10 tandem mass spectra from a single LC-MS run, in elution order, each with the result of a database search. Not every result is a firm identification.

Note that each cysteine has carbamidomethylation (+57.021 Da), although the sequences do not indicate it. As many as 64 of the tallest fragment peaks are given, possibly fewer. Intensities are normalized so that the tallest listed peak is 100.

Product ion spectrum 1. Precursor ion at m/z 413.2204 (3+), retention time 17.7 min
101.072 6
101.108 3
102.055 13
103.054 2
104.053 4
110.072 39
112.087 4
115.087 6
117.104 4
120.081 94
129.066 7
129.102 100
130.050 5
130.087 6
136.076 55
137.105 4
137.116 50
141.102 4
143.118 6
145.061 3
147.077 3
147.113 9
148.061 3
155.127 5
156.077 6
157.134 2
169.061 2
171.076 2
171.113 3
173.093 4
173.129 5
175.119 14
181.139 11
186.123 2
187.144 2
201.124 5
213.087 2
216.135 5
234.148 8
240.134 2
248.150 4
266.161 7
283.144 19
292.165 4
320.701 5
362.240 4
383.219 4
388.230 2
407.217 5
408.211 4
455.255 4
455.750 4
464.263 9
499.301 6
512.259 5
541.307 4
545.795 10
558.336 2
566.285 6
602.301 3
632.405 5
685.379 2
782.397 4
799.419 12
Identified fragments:
147.11,y1
234.15,y2
362.24,y3
499.30,y4
685.38,y5
799.42,y6
464.26,y7(2+)
545.80,y8(2+)
129.10,y1-H2O
130.09,y1-NH3
216.14,y2-H2O
782.40,y6-NH3
455.26,y7-H2O(2+)
455.75,y7-NH3(2+)
283.14,a2
407.22,p-H2O(3+)
266.16,internal-HK
292.17,internal-YK
566.29,internal-KNWH
101.11,immonium K
110.07,immonium H
120.08,immonium F
136.08,immonium Y
Best hit: FYKNWHKSK (confident, 99%)
Observed mass: 1236.639 Da

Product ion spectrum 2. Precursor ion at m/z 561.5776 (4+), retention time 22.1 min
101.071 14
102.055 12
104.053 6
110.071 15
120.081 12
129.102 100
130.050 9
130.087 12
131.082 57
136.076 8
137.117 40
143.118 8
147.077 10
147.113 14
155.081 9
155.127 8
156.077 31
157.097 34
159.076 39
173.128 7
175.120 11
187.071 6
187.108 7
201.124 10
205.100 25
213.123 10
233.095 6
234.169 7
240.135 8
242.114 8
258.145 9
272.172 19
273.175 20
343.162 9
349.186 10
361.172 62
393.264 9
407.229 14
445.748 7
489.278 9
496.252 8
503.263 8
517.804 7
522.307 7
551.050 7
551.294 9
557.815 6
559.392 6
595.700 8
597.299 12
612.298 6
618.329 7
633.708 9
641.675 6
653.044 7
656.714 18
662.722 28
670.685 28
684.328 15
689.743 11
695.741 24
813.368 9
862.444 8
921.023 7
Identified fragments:
147.11,y1
559.39,y5
633.71,y16(3+)
662.72,y17(3+)
695.74,y18(3+)
159.08,b2
258.15,b3
129.10,y1-H2O
130.09,y1-NH3
240.14,b3-H2O
813.37,b8-H2O
131.08,a2
101.07,immonium Q
Best hit: SAVSDKQDRLNQTLKKGKVK (fairly confident, 90%)
Observed mass: 2242.281 Da

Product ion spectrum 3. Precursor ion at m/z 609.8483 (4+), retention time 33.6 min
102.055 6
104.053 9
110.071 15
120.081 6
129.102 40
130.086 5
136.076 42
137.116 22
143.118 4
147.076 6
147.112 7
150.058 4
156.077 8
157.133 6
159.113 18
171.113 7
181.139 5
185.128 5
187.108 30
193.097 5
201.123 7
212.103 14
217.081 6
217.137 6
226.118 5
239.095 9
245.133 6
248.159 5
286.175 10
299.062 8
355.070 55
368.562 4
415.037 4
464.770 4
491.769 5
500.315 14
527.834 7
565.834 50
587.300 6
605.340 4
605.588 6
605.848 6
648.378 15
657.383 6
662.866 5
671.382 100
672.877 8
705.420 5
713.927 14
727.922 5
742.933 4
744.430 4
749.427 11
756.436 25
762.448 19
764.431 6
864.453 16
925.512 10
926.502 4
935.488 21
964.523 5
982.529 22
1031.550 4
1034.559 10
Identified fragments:
147.11,y1
248.16,y2
705.42,y6
762.45,y7
925.51,y8
982.53,y9
491.77,y9(2+)
605.34,y11(2+)
500.32,b8(2+)
565.83,b9(2+)
671.38,b11(2+)
727.92,b12(2+)
756.44,b13(2+)
129.10,y1-H2O
130.09,y1-NH3
744.43,y7-H2O
964.52,y9-H2O
286.18,b4-NH3(2+)
605.85,b10-NH3(2+)
662.87,b11-NH3(2+)
605.59,p-NH3(4+)
143.12,internal-IG-CO
171.11,internal-IG
212.10,internal-PN
217.14,internal-LM-CO
245.13,internal-LM
104.05,immonium M
120.08,immonium F
136.08,immonium Y
Best hit: RRFKGQILMPNIGYGSNKKTK (confident, 99%)
Observed mass: 2435.364 Da

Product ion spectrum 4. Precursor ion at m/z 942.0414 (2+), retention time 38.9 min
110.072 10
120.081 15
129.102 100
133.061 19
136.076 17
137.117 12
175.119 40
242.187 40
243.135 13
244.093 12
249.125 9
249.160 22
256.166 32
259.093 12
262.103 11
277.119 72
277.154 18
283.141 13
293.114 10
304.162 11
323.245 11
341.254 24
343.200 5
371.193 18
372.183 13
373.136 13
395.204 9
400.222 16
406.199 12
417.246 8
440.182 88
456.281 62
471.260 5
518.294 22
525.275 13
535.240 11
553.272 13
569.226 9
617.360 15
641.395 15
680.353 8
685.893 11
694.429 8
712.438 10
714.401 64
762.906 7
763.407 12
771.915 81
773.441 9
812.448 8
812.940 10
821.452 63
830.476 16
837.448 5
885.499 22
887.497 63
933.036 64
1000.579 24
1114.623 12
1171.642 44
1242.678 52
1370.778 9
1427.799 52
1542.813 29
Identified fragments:
175.12,y1
304.16,y2
417.25,y3
518.29,y4
617.36,y5
830.48,y8
887.50,y9
1000.58,y10
1114.62,y11
1171.64,y12
1242.68,y13
1370.78,y14
685.89,y14(2+)
1427.80,y15
714.40,y15(2+)
1542.81,y16
771.92,y16(2+)
821.45,y17(2+)
885.50,y18(2+)
242.19,b2
341.25,b3
456.28,b4
641.40,b6
712.44,b7
400.22,y3-NH3
762.91,y16-H2O(2+)
763.41,y16-NH3(2+)
812.94,y17-NH3(2+)
323.25,b3-H2O
694.43,b7-H2O
933.04,p-H2O(2+)
243.14,internal-IE
256.17,internal-GVV
343.20,internal-KVN(+0.98)
Best hit: IKVN(+0.98)GKAGNLGGGVVTIER (confident, 99%)
Observed mass: 1882.068 Da

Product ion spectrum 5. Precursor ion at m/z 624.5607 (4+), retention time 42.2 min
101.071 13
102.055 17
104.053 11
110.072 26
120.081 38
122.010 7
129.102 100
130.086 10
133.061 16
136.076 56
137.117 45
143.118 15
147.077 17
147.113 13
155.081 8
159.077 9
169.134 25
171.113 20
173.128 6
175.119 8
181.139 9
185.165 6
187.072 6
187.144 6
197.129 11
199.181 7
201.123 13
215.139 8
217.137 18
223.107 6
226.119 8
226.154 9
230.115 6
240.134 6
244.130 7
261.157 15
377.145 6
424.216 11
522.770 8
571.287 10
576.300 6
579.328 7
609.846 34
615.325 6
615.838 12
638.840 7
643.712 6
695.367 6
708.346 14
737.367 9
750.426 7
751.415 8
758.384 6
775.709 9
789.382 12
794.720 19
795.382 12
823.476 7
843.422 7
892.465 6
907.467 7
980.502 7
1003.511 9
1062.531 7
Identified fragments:
147.11,y1
261.16,y2
424.22,y3
571.29,y4
708.35,y5
892.47,y7
980.50,y15(2+)
737.37,y17(3+)
775.71,y18(3+)
794.72,y19(3+)
171.11,b2
129.10,y1-H2O
130.09,y1-NH3
244.13,y2-NH3
143.12,a2
102.06,immonium E
110.07,immonium H
120.08,immonium F
136.08,immonium Y
Best hit: IGN(+0.98)SYFKEEKYKDAIHFYNK (fairly confident, 95%); IGNSYFKEEKYKDAIHFYNK at M+1 (doubtful, 5%)
Deamidation and a 13C precursor both add about 1 Da.
Observed mass: 2494.214 Da

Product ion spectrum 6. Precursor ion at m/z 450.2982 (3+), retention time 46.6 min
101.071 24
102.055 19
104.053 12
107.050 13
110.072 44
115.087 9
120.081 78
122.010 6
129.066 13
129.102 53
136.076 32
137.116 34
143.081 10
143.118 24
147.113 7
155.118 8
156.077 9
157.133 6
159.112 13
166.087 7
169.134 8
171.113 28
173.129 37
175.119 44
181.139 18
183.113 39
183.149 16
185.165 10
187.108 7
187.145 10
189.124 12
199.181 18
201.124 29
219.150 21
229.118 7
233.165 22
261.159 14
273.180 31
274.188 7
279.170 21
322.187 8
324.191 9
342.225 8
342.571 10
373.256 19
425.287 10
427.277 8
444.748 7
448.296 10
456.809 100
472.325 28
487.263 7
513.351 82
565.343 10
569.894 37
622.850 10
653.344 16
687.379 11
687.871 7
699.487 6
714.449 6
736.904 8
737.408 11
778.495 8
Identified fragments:
175.12,y1
274.19,y2
373.26,y3
472.33,y4
699.49,y6
456.81,y8(2+)
513.35,y9(2+)
342.57,y9(3+)
569.89,y10(2+)
324.19,b3
778.50,b7
448.30,y8-NH3(2+)
183.11,a2
342.23,internal-GRK
101.07,immonium Q
Best hit: (-17.03)-QVLLGRKVVVVR (confident, 99%)
Observed mass: 1347.873 Da

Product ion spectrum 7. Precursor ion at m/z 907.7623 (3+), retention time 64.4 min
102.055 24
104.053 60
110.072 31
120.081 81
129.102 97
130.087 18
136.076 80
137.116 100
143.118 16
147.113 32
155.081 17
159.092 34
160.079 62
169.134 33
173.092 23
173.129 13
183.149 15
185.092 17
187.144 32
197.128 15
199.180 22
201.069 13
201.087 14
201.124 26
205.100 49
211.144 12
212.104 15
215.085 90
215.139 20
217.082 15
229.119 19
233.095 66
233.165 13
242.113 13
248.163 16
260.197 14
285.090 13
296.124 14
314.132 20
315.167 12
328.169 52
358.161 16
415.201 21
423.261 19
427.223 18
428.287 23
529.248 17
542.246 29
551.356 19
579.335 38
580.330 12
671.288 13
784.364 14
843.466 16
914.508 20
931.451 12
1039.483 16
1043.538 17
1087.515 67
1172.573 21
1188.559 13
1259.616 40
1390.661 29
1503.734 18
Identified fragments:
147.11,y1
260.20,y2
423.26,y3
551.36,y4
843.47,y6
914.51,y7
1043.54,y8
1172.57,y9
1259.62,y10
1390.66,y11
1503.73,y12
1087.52,y18(2+)
233.10,b2
129.10,y1-H2O
130.09,y1-NH3
215.09,b2-H2O
328.17,b3-H2O
415.20,b4-H2O
529.25,b5-H2O
205.10,a2
173.09,internal-EA-CO
173.13,internal-LS-CO
185.09,internal-PS
187.14,internal-TL-CO
197.13,internal-TL-H2O
201.09,internal-EA
201.12,internal-LS
212.10,internal-NP
215.14,internal-TL
217.08,internal-SE
229.12,internal-LD
296.12,internal-PSE-H2O
314.13,internal-PSE
315.17,internal-LSN
358.16,internal-ELD
542.25,internal-PSELD
671.29,internal-PSELDE
102.06,immonium E
104.05,immonium M
136.08,immonium Y
Best hit: MTLSNPSELDELMSEEAYEKYIK at M+1 (fairly confident, 85%)
Observed mass: 2720.265 Da (M+1 peak)

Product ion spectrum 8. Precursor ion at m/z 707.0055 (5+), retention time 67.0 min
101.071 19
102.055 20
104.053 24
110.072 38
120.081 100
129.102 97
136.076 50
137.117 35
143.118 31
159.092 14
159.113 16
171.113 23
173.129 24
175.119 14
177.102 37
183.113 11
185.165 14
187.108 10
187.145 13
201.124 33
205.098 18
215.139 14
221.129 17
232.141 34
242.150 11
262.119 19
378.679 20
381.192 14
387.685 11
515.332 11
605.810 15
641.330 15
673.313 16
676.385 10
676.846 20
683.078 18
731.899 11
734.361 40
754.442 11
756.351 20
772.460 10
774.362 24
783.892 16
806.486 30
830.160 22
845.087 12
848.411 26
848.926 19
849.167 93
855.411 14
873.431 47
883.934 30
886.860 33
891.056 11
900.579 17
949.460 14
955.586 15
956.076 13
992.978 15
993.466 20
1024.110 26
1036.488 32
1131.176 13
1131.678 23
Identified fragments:
175.12,y1
515.33,y4
772.46,y6
900.58,y7
891.06,y16(2+)
955.59,y17(2+)
1024.11,y18(2+)
683.08,y18(3+)
1131.18,y20(2+)
754.44,y20(3+)
806.49,y22(3+)
830.16,y23(3+)
849.17,y24(3+)
886.86,y25(3+)
673.31,b6
774.36,b7
387.69,b7(2+)
873.43,b8
756.35,b7-H2O
378.68,b7-H2O(2+)
855.41,b8-H2O
242.15,internal-IGA
101.07,immonium Q
102.06,immonium E
110.07,immonium H
1131.68,y20(2+) iso1
Best hit: SKDDQVTVIGAGVTLHEALAAAELLKKEKINIR (fairly confident, 90%)
Observed mass: 3529.991 Da

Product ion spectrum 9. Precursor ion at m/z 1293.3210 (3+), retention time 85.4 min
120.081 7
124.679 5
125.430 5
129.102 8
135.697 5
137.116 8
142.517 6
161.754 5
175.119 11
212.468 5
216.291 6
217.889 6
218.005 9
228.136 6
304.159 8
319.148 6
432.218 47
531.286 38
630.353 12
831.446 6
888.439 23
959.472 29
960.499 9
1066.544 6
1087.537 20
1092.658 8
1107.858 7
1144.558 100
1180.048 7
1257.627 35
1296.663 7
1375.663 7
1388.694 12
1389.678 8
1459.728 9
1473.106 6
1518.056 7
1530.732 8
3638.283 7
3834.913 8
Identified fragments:
175.12,y1
304.16,y2
432.22,y3
531.29,y4
630.35,y5
888.44,y7
959.47,y8
1087.54,y9
1144.56,y10
1257.63,y11
1388.69,y12
1459.73,y13
1530.73,y14
228.14,internal-VQ
120.08,immonium F
Best hit: IAKASGATILSTLAN(+0.98)LEGEETFEAAMLGQAEEVVQER (leaning, 80%); IAKASGATILSTLANLEGEETFEAAMLGQAEEVVQER at M+1 (doubtful, 10%)
Deamidation and a 13C precursor both add about 1 Da.
Observed mass: 3876.941 Da

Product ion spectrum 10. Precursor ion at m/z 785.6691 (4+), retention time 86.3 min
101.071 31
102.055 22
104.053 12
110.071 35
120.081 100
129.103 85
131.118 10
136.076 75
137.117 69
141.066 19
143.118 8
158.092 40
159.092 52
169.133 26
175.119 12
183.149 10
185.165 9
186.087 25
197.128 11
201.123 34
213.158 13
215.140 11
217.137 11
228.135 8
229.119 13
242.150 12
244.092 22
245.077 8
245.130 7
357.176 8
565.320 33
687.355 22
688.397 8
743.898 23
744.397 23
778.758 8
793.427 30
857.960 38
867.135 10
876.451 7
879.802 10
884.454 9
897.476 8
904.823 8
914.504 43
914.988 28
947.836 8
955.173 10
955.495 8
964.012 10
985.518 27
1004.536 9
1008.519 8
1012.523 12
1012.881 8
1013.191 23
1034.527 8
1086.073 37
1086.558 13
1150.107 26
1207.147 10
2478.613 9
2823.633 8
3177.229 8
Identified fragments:
175.12,y1
565.32,y8(2+)
687.36,y10(2+)
743.90,y11(2+)
793.43,y12(2+)
857.96,y13(2+)
914.50,y14(2+)
964.01,y15(2+)
1086.07,y17(2+)
1150.11,y18(2+)
985.52,y24(3+)
186.09,b2
1034.53,b19(2+)
158.09,a2
357.18,internal-NEL
101.07,immonium Q
102.06,immonium E
159.09,immonium W
744.40,y11(2+) iso1
Best hit: NANELSVLKDEVLEVLEDGRQWWKLR (fairly confident, 90%)
Observed mass: 3138.647 Da

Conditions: The sample analysed here came from Homo sapiens. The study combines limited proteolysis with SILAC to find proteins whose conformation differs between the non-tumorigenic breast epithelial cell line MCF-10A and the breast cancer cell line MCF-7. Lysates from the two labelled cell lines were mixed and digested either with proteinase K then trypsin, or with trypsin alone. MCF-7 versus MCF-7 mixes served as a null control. Conditions of this sample: material: cell lysate; method: SILAC, Q Exactive; silac pair: MCF-10A vs MCF-7. The protease used was trypsin. Peptides were fragmented with HCD.